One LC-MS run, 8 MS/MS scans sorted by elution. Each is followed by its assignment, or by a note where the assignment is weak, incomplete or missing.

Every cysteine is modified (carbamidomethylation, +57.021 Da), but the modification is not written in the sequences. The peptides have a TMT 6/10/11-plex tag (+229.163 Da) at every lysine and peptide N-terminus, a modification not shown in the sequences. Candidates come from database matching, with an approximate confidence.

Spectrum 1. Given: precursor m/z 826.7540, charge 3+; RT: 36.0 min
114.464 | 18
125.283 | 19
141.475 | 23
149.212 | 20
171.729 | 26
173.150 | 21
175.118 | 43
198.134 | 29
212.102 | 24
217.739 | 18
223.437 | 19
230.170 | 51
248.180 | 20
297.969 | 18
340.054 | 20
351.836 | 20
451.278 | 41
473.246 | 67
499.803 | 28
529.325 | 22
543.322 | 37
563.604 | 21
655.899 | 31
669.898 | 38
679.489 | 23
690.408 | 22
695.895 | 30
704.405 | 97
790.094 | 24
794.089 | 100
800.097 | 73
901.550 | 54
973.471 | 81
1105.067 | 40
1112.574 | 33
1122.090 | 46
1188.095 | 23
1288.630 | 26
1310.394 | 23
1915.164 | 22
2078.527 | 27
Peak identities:
y(1)	175.118
y(4)	473.246
y(9)	973.471
b(4)	901.550
b(4)^2+	451.278
b(5)^2+	499.803
b(6)^2+	543.322
b(8)^2+	669.898
b(9)-98^2+	704.405
prec-98^3+	794.089
internal NP	212.102
cleaved tag	230.170
Leading candidate: KAENPSPRS[Phospho]PSSQTPNSR
Estimated probability: 0.90
Mods: phosphorylation on S9 | Mass error: -1.1 ppm | Observed mass: 2477.240 Da

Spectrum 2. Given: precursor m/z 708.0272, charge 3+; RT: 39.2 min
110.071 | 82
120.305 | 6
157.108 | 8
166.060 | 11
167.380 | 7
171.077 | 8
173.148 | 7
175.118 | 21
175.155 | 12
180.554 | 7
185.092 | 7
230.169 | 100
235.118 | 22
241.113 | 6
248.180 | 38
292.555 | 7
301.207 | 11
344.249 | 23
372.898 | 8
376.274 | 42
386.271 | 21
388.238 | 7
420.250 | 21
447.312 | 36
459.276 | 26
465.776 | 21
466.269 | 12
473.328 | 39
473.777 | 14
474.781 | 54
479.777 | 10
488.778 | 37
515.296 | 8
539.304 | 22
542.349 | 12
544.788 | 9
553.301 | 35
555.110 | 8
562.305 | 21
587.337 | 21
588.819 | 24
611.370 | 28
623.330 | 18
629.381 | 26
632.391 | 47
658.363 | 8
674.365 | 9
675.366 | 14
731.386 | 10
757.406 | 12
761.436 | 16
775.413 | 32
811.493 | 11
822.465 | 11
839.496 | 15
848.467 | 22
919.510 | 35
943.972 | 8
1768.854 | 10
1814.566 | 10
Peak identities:
y(1)	376.274
y(2)	447.312
y(4)	632.391
y(5)	761.436
y(6)	848.467
y(7)	919.510
b(1)	386.271
b(6)-98	839.496
b(6)-98^2+	420.250
b(7)-98^2+	488.778
b(8)-98^2+	553.301
b(9)-98^2+	588.819
prec-98^3+	675.366
immonium H	110.071
cleaved tag	230.169
Leading candidate: RPLSSS[Phospho]HEASEGQAK
Estimated probability: 0.55
Other contenders: RPLSS[Phospho]SHEASEGQAK (0.25); RPLS[Phospho]SSHEASEGQAK (0.15)
Observed mass: 2121.060 Da

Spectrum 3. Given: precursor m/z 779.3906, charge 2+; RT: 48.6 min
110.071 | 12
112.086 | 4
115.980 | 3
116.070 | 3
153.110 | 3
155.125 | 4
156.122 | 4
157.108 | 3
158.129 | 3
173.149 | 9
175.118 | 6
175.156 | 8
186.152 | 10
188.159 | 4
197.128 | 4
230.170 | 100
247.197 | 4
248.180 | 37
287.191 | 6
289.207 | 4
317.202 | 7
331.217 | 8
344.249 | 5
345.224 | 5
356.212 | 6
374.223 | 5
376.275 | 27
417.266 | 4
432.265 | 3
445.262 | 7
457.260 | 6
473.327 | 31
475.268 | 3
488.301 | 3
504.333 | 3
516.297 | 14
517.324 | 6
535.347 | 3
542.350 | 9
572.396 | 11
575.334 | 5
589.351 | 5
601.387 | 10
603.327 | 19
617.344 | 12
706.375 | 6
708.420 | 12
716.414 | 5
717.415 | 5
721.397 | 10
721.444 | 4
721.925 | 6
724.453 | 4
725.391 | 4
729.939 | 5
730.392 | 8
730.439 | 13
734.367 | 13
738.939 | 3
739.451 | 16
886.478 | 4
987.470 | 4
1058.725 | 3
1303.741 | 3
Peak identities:
y(1)	376.275
y(2)	473.327
b(1)	317.202
b(2)	374.223
b(3)	445.262
b(4)	516.297
b(5)	603.327
b(6)	734.367
y(3)-98	542.350
b(2)-18	356.212
b(9)-98	987.470
a(1)	289.207
a(3)	417.266
a(4)	488.301
a(5)	575.334
a(6)	706.375
cleaved tag	230.170
Leading candidate: SGAASMPSS[Phospho]PK
Estimated probability: 0.90
Other contenders: SGAASMPS[Phospho]SPK (0.10)
Mods: phosphorylation on S9 | Mass error: -0.6 ppm | Observed mass: 1556.767 Da

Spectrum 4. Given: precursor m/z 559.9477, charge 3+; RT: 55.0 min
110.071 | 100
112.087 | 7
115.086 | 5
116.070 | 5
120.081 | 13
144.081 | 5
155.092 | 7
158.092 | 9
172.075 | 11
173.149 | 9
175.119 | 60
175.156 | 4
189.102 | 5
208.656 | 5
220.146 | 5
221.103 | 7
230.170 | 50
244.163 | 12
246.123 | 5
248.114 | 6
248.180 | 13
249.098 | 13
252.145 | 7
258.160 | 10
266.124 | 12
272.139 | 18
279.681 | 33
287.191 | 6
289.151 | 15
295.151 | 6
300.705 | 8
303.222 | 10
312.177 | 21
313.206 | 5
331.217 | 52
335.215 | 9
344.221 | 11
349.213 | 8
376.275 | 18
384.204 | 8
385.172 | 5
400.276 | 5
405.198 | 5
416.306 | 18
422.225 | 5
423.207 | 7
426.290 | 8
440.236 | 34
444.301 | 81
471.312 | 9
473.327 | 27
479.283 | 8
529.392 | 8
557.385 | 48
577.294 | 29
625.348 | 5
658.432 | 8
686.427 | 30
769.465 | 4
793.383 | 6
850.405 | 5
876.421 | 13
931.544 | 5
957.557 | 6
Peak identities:
y(1)	175.119
y(2)	312.177
y(3)	440.236
y(4)	577.294
y(4)^2+	289.151
b(1)	331.217
b(2)	444.301
b(3)	557.385
b(4)	686.427
y(1)-17	158.092
y(2)-17	295.151
y(3)-18	422.225
y(3)-17	423.207
y(6)-98	793.383
b(2)-18	426.290
b(5)-18	769.465
a(1)	303.222
a(2)	416.306
a(3)	529.392
a(4)	658.432
internal HQ	266.124
immonium H	110.071
immonium R-17	112.087
immonium F	120.081
cleaved tag	230.170
Leading candidate: TILETS[Phospho]FHQHR
Estimated probability: 0.80
Other contenders: TILET[Phospho]SFHQHR (0.20)
Observed mass: 1676.821 Da

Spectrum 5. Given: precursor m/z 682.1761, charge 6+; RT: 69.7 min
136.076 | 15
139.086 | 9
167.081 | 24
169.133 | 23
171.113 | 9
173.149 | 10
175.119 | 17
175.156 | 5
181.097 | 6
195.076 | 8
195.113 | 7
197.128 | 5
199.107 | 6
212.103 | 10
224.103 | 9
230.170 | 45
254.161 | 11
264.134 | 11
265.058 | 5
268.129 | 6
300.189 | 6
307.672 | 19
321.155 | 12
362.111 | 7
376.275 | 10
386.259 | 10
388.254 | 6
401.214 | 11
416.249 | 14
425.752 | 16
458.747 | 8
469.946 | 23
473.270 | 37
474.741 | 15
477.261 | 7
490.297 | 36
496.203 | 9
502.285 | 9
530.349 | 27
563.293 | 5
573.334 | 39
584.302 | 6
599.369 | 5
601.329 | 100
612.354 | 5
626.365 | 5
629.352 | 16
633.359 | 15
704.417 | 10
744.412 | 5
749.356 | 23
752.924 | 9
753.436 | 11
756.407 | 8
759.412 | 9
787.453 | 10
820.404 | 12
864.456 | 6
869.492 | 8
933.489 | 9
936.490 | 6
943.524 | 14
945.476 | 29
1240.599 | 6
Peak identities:
y(1)	175.119
y(3)	401.214
y(5)^2+	307.672
y(8)^2+	477.261
y(10)^2+	704.417
y(10)^3+	469.946
b(1)	416.249
b(2)	473.270
b(3)	601.329
y(8)-17	936.490
y(12)-98^2+	787.453
y(15)-98^2+	943.524
b(3)-17	584.302
b(6)-98	864.456
a(1)	388.254
a(3)	573.334
internal PPS[Phospho]	362.111
internal PPDAD	496.203
internal PRPPD	563.293
cleaved tag	230.170
Leading candidate: WGQPPS[Phospho]PTPVPRPPDADPNTPS[Phospho]PKPLEGRPER
Estimated probability: 0.65
Other contenders: WGQPPSPT[Phospho]PVPRPPDADPNTPS[Phospho]PKPLEGRPER (0.15)
Observed mass: 4087.013 Da

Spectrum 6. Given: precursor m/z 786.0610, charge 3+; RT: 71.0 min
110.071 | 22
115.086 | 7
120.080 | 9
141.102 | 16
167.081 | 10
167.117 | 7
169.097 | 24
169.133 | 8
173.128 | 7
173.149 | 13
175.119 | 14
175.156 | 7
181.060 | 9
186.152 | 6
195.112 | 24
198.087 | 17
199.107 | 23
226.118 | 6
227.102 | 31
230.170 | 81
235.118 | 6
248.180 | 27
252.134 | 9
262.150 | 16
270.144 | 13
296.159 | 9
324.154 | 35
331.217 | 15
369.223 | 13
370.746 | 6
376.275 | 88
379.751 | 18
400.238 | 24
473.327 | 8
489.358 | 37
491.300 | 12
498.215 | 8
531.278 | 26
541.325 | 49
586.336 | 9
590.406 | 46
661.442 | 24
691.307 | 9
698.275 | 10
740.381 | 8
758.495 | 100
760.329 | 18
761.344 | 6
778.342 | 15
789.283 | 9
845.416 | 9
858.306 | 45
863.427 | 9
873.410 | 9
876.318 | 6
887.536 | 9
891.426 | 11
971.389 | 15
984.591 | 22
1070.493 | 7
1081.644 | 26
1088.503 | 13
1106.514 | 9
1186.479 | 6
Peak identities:
y(1)	376.275
y(2)	489.358
y(3)	590.406
y(4)	661.442
y(5)	758.495
y(5)^2+	379.751
y(6)	887.536
y(7)	984.591
y(8)	1081.644
y(8)^2+	541.325
b(1)	331.217
b(2)	498.215
b(4)	789.283
b(5)	876.318
y(5)-18^2+	370.746
b(2)-98	400.238
b(3)-98	531.278
b(4)-98	691.307
b(5)-98	778.342
b(5)-18	858.306
b(6)-98	891.426
b(6)-18	971.389
b(8)-98	1106.514
b(8)-18	1186.479
internal AP-28	141.102
internal PP-28	167.117
internal AP	169.097
internal PP	195.112
internal PE-28	199.107
internal PE	227.102
internal PAT-18	252.134
internal PAT	270.144
internal PPE	324.154
cleaved tag	230.170
Leading candidate: TS[Phospho]MCSIQSAPPEPATLK
Estimated probability: 0.98
Mods: phosphorylation on S2 | Mass error: -0.4 ppm | Observed mass: 2355.161 Da

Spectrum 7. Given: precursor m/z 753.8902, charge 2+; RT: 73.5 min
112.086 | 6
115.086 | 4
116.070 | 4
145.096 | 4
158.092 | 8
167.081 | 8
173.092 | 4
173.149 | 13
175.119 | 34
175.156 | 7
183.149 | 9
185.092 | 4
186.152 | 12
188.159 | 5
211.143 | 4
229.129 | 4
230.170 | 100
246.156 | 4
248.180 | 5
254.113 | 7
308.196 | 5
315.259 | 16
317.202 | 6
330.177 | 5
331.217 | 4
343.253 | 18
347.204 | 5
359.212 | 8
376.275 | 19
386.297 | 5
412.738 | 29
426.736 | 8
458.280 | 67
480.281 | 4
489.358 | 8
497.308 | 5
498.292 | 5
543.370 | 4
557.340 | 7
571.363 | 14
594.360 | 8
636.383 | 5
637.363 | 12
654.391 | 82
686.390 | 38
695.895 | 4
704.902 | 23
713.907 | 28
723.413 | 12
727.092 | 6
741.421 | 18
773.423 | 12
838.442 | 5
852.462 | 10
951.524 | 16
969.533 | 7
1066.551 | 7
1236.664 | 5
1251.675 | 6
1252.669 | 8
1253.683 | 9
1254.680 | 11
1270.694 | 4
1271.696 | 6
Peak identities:
y(1)	175.119
y(2)	246.156
y(3)	347.204
y(5)	557.340
y(6)	654.391
b(1)	343.253
b(2)	458.280
b(3)	571.363
b(4)	686.390
y(1)-17	158.092
y(2)-17	229.129
y(3)-17	330.177
y(6)-18	636.383
y(6)-17	637.363
y(7)-98	723.413
y(8)-98	838.442
y(9)-98	951.524
y(10)-98	1066.551
b(6)-98	852.462
a(1)	315.259
a(3)	543.370
prec-98^2+	704.902
internal TA-28	145.096
internal TA	173.092
internal PI-28	183.149
internal PI	211.143
internal PPI	308.196
internal PPITA	480.281
immonium R-17	112.086
cleaved tag	230.170
Leading candidate: LDIDS[Phospho]PPITAR
Estimated probability: 0.99
Mods: phosphorylation on S5 | Mass error: -2.3 ppm | Observed mass: 1505.766 Da

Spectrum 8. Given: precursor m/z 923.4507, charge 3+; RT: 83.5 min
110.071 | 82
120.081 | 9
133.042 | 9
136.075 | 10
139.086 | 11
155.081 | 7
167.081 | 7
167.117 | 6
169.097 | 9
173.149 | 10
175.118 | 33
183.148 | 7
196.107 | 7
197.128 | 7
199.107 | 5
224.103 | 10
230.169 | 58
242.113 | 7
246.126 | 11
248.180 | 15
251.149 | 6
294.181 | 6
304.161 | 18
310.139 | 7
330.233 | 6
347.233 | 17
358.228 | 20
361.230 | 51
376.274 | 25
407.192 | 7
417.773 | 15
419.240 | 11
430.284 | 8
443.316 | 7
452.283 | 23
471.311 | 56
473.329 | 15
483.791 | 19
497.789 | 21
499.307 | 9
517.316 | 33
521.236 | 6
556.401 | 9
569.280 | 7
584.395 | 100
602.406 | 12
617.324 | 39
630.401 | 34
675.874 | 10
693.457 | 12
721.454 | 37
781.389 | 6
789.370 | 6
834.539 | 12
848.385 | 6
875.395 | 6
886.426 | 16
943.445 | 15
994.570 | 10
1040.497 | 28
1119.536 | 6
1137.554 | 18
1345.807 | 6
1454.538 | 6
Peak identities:
y(1)	175.118
y(2)	304.161
y(5)	617.324
y(7)	789.370
y(8)	886.426
y(9)	943.445
y(10)	1040.497
y(11)	1137.554
y(11)^2+	569.280
b(1)	358.228
b(2)	471.311
b(3)	584.395
b(4)	721.454
b(4)^2+	361.230
b(5)	834.539
b(5)^2+	417.773
b(6)	994.570
b(6)^2+	497.789
b(9)^2+	675.874
y(11)-18	1119.536
a(1)	330.233
a(2)	443.316
a(3)	556.401
a(4)	693.457
internal PG	155.081
internal LH	251.149
internal PPGPGD	521.236
immonium H	110.071
immonium C(cam)	133.042
cleaved tag	230.169
Leading candidate: QLLHLCLQDGGS[Phospho]PPGPGDLAEER
Estimated probability: 0.99
Mods: phosphorylation on S12 | Mass error: +3.6 ppm | Observed mass: 2767.330 Da

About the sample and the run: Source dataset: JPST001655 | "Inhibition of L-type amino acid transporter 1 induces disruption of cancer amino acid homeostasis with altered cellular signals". The sample material stems from Homo sapiens. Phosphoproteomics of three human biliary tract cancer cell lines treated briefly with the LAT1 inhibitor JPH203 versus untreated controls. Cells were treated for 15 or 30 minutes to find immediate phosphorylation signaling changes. Recorded for this sample: material: biliary tract cancer cells; strain: KKU-100; time: 15 min; extract: Fe(III)-IMAC phosphopeptide enrichment. The enzyme used for digestion was trypsin. Instrument for these spectra: Q Exactive.